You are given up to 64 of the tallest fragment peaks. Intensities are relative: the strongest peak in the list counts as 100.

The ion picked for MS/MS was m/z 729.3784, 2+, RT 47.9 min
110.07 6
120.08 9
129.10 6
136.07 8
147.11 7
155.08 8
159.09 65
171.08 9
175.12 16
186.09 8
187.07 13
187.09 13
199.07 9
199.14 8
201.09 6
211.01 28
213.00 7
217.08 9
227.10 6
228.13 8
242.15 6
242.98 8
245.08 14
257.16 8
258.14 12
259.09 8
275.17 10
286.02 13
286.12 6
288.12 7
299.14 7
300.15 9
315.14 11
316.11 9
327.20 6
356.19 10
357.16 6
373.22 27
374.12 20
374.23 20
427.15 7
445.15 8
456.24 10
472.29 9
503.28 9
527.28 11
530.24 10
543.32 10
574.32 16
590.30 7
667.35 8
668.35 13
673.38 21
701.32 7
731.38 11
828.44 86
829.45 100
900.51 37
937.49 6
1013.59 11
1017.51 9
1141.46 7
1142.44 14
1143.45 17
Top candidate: AN[+0.9840]EELAGVVAEVQK
Probability: 0.98
Modified residues: deamidation on N2; Formula: C62H104N16O24; Calculated monoisotopic mass: 1456.7409 Da; Precursor error: +0.9 ppm; Bonds covered: 9 of 13; Protein match: Arginase-1 (Arg1, Q61176); Residues: 76-89; Observed mass: 1456.742 Da
Matched peaks: {"147.11": "y1", "275.17": "y2", "503.28": "y4", "574.32": "y5", "673.38": "y6", "900.51": "y9", "1013.59": "y10", "187.07": "b2", "316.11": "b3", "445.15": "b4", "129.10": "y1-H2O", "257.16": "y2-H2O", "258.14": "y2-NH3", "427.15": "b4-H2O", "288.12": "a3"}

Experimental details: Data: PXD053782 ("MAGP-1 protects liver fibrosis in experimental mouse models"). The sample derives from Mus musculus. Experimental condition: material: liver extracellular matrix scaffold; genotype: wild type (Mfap2+/+ littermate); treatment: carbon tetrachloride (CCl4) injection; time: 8 weeks of CCl4; extract: decellularized insoluble matrix, in-solution digest. Proteolysis was carried out with trypsin. Spectra from LTQ Orbitrap Elite, fragmentation method HCD.